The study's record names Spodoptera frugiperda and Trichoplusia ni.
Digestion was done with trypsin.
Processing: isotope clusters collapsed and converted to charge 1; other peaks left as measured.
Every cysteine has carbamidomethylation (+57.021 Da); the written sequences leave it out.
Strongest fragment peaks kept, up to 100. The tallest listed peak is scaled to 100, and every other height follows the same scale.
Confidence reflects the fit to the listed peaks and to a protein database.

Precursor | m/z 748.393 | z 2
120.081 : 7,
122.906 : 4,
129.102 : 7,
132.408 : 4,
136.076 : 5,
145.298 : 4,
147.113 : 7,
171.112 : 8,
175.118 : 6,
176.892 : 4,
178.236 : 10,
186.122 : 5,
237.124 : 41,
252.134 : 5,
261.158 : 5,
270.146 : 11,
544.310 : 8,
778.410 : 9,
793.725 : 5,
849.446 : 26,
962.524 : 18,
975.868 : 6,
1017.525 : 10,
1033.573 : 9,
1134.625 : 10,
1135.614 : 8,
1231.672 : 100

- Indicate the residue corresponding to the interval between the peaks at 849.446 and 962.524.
  The interval measures 113.078 and matches leucine or isoleucine (L/I), residue mass 113.084.

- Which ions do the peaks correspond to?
  147.11 is y1 +K, 544.31 is y5, 778.41 is y7 +FS, 849.45 is y8 +A, 962.52 is y9 +L, 1033.57 is y10 +A, 1134.63 is y11 +T, 1231.67 is y12 +P, 129.10 is y1-H2O, 237.12 is a2, 186.12 is internal GK, 252.13 is internal PTA-H2O, 270.15 is internal PTA, 120.08 is F immonium, 136.08 is Y immonium

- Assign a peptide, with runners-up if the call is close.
  TYPTALAFSPDGKK
Estimated confidence: secure, 99%

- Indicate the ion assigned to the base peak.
  The signal at m/z 1231.672 is annotated y12: the last 12 residues (PTALAFSPDGKK), charge 1+.

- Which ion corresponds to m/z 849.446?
  mz=849.446; ion=y8; description=the last 8 residues (AFSPDGKK), charge 1+